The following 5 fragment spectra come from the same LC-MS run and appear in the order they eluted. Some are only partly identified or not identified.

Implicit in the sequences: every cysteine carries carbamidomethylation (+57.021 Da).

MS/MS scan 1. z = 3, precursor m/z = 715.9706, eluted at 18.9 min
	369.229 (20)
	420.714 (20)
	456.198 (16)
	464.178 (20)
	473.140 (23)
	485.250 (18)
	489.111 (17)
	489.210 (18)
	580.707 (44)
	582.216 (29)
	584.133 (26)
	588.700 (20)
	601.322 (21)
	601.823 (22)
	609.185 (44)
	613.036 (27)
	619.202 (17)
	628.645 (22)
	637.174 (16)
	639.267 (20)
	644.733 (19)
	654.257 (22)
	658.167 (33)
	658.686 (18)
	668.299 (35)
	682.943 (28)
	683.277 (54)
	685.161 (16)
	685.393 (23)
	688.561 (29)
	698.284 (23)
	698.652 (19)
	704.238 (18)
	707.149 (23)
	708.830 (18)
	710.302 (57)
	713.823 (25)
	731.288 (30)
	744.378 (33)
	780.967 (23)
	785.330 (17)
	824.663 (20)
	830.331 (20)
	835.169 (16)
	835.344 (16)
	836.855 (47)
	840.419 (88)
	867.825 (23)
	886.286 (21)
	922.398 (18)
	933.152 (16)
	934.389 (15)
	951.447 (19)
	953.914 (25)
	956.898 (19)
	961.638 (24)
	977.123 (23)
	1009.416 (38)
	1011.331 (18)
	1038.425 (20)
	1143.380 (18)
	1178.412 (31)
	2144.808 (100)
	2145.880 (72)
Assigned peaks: 420.714 -> y8++; 473.140 -> internal-TY(ph)Q; 704.238 -> b8-NH3; 710.302 -> prec-NH3+++; 836.855 -> y14++; 840.419 -> y8; 922.398 -> y16++; 951.447 -> y9-NH3; 956.898 -> y17-H2O++; 1009.416 -> y18++; 1178.412 -> b11; 2145.880 -> prec
Interpretation: AGSSGNSCITY(ph)QPSVSGEHK (fairly confident, 85%)

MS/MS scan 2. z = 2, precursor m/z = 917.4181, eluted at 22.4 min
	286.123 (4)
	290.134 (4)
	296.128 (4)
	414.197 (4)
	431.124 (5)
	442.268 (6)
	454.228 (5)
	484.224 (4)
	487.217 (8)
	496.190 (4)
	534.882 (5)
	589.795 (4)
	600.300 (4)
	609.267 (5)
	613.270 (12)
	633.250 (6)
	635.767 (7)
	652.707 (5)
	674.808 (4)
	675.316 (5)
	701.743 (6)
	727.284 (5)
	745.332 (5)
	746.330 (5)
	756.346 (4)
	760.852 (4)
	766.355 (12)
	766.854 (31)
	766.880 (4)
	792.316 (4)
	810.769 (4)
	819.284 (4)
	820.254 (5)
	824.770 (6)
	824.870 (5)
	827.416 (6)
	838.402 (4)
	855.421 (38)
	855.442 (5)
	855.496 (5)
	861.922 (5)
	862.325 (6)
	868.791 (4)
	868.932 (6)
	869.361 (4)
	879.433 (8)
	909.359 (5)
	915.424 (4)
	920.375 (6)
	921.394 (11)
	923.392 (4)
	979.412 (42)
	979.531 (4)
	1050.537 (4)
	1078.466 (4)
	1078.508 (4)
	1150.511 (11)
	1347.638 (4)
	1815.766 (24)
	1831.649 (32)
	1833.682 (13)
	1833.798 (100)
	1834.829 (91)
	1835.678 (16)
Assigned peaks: 442.268 -> y4; 487.217 -> b5; 609.267 -> y5; 756.346 -> b8; 766.355 -> y15++; 838.402 -> b9-NH3; 855.421 -> b9; 979.412 -> y9; 1078.466 -> y10; 1347.638 -> y13
Interpretation: SSQPSPTAVPASDS(ph)PPTK (fairly confident, 85%)

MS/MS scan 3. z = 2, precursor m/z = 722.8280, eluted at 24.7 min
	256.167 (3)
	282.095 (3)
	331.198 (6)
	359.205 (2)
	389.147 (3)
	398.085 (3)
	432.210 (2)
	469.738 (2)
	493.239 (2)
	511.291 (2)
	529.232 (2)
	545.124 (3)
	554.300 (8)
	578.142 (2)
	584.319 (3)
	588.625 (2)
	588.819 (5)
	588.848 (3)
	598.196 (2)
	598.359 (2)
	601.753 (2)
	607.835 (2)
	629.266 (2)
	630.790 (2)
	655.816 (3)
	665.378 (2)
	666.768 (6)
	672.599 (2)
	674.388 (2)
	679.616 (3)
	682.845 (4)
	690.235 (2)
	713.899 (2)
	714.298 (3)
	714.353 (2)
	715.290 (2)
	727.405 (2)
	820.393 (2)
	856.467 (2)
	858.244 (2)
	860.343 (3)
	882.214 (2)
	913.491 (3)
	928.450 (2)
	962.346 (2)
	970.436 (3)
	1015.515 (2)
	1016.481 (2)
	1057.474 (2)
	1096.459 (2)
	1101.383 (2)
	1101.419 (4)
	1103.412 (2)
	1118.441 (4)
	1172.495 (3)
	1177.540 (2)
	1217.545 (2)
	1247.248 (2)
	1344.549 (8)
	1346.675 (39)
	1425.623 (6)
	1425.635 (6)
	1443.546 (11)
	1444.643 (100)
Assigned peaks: 331.198 -> y3; 1016.481 -> b10-H3PO4; 1096.459 -> b10-H2O; 1101.419 -> y10-NH3; 1118.441 -> y10; 1444.643 -> prec
Interpretation: ARVSGDDFS(ph)VPSK (tentative, 45%); else ARVS(ph)GDDFSVPSK (doubtful, 15%)

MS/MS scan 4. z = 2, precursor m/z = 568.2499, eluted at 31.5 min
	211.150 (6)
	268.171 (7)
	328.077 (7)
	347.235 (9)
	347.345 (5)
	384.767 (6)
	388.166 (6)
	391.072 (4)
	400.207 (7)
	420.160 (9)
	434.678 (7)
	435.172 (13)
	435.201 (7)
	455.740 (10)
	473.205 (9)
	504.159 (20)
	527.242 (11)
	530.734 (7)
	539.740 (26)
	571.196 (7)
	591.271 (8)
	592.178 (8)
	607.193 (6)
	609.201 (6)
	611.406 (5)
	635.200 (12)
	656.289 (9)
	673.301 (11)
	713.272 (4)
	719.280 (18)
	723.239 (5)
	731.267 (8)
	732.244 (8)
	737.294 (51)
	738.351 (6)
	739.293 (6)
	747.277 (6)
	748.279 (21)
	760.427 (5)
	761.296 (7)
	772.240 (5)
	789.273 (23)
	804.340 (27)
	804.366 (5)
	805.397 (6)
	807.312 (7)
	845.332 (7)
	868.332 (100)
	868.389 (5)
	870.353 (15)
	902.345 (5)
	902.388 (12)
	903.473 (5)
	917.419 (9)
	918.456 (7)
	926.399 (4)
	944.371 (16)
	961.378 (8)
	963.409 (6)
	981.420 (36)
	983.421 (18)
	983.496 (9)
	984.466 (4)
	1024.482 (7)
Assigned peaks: 268.171 -> b3; 347.235 -> y3; 434.678 -> y6++; 504.159 -> internal-M(ox)Y(ph)I; 530.734 -> y8-H2O++; 539.740 -> y8++; 635.200 -> internal-LMM(ox)Y(ph); 673.301 -> y5-CH4SO; 719.280 -> y5-H2O; 737.294 -> y5; 789.273 -> b6; 804.340 -> y6-CH4SO; 845.332 -> internal-PLMM(ox)Y(ph)I; 868.332 -> y6; 902.345 -> b7; 917.419 -> y7-CH4SO; 963.409 -> y7-H2O; 981.420 -> y7
Interpretation: GPLMM(ox)Y(ph)ISK (confident, 99%)

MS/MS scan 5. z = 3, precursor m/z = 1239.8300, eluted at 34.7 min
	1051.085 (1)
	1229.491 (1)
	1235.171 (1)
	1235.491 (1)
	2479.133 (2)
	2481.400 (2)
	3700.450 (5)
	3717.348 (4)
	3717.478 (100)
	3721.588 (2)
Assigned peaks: nothing assigned
Interpretation: unidentified

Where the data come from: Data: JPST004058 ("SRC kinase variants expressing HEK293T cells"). The sample was prepared from Homo sapiens. Conditions of this sample: strain: HEK293T; material: cell lysate; extract: TiO2 phosphopeptide enrichment. Digestion protease: trypsin.